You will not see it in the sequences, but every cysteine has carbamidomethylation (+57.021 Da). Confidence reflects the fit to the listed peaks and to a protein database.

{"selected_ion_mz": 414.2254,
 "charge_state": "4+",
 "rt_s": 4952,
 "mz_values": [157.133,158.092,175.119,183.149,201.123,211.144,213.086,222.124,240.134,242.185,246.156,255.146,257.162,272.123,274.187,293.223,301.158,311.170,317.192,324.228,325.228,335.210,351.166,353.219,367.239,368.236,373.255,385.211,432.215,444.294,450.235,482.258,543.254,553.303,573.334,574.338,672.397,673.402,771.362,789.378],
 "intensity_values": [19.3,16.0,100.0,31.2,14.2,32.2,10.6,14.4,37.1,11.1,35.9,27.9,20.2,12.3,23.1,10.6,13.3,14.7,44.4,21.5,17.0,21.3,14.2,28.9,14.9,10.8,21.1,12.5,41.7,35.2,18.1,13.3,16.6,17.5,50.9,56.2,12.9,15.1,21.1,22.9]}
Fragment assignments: 175.119 y1 +R | 246.156 y2 +A | 317.192 y3 +A | 432.215 y4 +D | 789.378 y7 +DLE | 240.134 b2 +(pyro)-EK | 353.219 b3 +I | 482.258 b4 +E | 553.303 b5 +A | 158.092 y1-NH3 | 543.254 y5-H2O | 771.362 y7-H2O | 450.235 y8-H2O^2+ | 222.124 b2-H2O | 335.210 b3-H2O | 325.228 a3 | 242.185 internal KI | 272.123 internal EAA | 385.211 internal IEAA
Sequences that fit: {"(pyro)-EKIEAAIKDLEDAAR": 0.70}
Measured neutral mass: 1652.872 Da

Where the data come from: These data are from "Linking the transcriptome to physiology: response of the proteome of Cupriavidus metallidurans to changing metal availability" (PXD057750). The analysed material came from Cupriavidus metallidurans CH34. Recorded for this sample: medium: Tris-buffered mineral salt medium with sodium gluconate. Proteolysis was carried out with trypsin. Spectra were acquired by HCD fragmentation; the instrument was Orbitrap Exploris 480.